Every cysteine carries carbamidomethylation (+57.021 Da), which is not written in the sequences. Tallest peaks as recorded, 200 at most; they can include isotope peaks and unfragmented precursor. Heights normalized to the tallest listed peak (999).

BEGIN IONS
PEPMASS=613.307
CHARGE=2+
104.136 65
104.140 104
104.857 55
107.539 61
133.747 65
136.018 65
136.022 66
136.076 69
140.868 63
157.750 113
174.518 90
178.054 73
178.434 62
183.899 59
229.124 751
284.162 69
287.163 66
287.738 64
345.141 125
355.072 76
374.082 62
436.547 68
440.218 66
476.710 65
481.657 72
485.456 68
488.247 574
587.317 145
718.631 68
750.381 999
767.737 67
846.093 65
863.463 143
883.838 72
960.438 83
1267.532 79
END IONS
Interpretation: SSSTIYVSPER, probability 90%
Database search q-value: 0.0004; Protein match: Mixed lineage kinase domain-like protein (Mlkl, Q9D2Y4); Position in protein: 358-368; Measured neutral mass: 1224.599 Da; Residues the ladder does not order: S1-T4, S8-R11
Fragment ions: y4 (488.247), y5 (587.317), y6 (750.381), y7 (863.463), b4-H2O (345.141), int(VSP) (284.162), Y immonium (136.076)

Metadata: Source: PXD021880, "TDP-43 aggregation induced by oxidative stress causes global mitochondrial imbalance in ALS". Species of origin: Mus musculus. The enzyme used for digestion was trypsin. MS/MS acquired on Q Exactive HF. Note that fragments of known charge are reported as if singly charged.